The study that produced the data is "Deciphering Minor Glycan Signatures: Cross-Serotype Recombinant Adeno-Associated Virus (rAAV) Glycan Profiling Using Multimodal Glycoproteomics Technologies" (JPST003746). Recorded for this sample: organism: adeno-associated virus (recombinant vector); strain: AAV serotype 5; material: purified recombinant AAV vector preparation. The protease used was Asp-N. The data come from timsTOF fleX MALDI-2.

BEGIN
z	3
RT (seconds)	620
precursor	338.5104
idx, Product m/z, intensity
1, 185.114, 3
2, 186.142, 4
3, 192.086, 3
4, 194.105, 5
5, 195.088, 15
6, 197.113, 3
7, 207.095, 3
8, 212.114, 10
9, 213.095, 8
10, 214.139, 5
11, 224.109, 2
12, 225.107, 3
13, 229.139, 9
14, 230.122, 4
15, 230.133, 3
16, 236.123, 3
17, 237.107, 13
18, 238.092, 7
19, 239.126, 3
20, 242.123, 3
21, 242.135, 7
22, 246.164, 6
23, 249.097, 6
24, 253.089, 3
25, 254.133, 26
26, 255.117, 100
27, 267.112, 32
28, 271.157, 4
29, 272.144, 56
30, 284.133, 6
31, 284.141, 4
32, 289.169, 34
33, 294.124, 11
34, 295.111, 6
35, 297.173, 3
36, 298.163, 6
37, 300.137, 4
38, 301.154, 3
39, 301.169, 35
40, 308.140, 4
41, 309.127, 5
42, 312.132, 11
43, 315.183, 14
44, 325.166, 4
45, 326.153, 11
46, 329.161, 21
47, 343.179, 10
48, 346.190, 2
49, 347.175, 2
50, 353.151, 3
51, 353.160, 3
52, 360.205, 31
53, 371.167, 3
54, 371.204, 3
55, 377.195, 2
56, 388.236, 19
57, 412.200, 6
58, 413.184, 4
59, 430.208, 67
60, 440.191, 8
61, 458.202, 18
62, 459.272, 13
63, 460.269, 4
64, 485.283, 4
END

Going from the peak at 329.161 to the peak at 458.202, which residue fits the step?
The spacing comes out at 129.041. That corresponds to glutamate (E), residue mass 129.043.

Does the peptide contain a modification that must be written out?
No modifications to list.

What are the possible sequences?
* DRGEPVNRA [95%]

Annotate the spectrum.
{"360.205": "y3", "459.272": "y4", "230.133": "y4²⁺", "343.179": "y6²⁺", "329.161": "b3", "458.202": "b4", "312.132": "b3-NH3", "440.191": "b4-H2O", "301.169": "a3", "430.208": "a4"}